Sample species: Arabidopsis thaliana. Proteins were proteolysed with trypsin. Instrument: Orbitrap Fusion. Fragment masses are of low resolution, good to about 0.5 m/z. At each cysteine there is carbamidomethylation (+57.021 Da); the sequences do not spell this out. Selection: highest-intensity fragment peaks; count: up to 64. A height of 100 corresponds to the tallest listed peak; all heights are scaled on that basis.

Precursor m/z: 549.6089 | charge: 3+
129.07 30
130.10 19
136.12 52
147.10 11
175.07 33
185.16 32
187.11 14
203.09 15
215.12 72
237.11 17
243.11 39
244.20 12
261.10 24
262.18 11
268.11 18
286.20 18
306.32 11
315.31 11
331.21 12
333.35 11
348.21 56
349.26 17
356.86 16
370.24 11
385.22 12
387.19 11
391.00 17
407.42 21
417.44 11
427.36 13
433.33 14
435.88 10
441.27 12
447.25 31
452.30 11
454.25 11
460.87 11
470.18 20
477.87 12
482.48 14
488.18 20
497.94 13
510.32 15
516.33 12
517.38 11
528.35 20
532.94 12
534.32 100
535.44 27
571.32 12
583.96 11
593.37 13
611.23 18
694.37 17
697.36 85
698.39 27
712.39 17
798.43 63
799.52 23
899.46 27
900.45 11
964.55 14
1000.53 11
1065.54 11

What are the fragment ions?
y1 +K = 147.10 | y2 +N = 261.10 | y3 +S = 348.21 | y3(2+) = 175.07 | y4 +V = 447.25 | y5 +S = 534.32 | y6 +Y = 697.36 | y7 +T = 798.43 | y8 +T = 899.46 | y9 +T = 1000.53 | b2 +LE = 243.11 | y1-18 = 129.07 | y3-17 = 331.21 | y5-18 = 516.33 | a2 = 215.12 | Y immonium = 136.12 | y5 isotope = 535.44 | y6 isotope = 698.39 | y7 isotope = 799.52 | y8 isotope = 900.45

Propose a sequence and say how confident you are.
- LETTTTTTTYSVSNK (high)

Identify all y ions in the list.
y1, y2, y3, y4, y5, y6, y7, y8 and y9.

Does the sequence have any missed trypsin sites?
It has none.

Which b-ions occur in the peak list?
b2.

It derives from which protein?
Membrane-associated kinase regulator 5 (MAKR5, Q9FLX4), residues 69 to 83; it is shared, with other genes numbering 1.